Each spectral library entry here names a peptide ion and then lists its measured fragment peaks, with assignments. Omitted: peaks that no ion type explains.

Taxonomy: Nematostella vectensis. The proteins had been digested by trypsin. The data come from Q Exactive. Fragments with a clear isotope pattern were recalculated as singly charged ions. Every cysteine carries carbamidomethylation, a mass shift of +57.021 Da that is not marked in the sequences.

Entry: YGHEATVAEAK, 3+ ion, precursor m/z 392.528
84.045 15 imm. E-H2O
84.081 50 imm. K-NH3
102.055 22 imm. E
110.072 39 imm. H
129.102 73 y1-H2O
130.086 20 y1-NH3
136.076 100 imm. Y
143.118 8 internal-VA-CO
147.113 44 y1
171.113 10 internal-VA
173.092 10 internal-AT
195.088 31 internal-GH
200.139 15 y2-H2O
201.087 22 internal-EA
201.123 10 y2-NH3
218.150 93 y2
324.128 13 internal-GHE
329.182 24 y3-H2O
347.194 18 y3
358.147 12 b3
395.168 12 internal-GHEA
418.229 94 y4
517.299 28 y5
530.235 30 a5
558.230 15 b5
618.346 12 y6
631.282 14 a6
641.267 26 b6-H2O
659.278 29 b6
1012.507 13 y10
Conf.: 99%

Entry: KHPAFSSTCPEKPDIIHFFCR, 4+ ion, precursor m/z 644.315
266.161 34 b2
355.197 23 internal-PEK
482.216 21 y3
602.801 26 y9²⁺
629.288 56 y4
766.343 95 y5
770.357 39 y19³⁺
1204.593 78 y9
1558.779 100 y12
1993.922 68 y16
2140.983 77 y17
2446.127 24 y20
Conf.: 99%

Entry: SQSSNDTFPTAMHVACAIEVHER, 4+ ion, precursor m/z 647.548
199.071 5 b2-NH3
216.098 18 b2
303.130 4 b3
538.244 6 internal-PTAMH
540.291 8 y4
637.314 7 internal-PTAMHV
669.332 15 y5
782.412 6 y6
853.452 5 y7
1013.481 8 y8
1084.518 28 y9
1183.588 12 y10
1320.647 27 y11
1451.687 7 y12
1522.727 7 y13
1623.771 11 y14
1702.812 7 y15-H2O
1720.822 100 y15
1867.890 22 y16
1968.938 9 y17
2083.963 7 y18
Conf.: 99%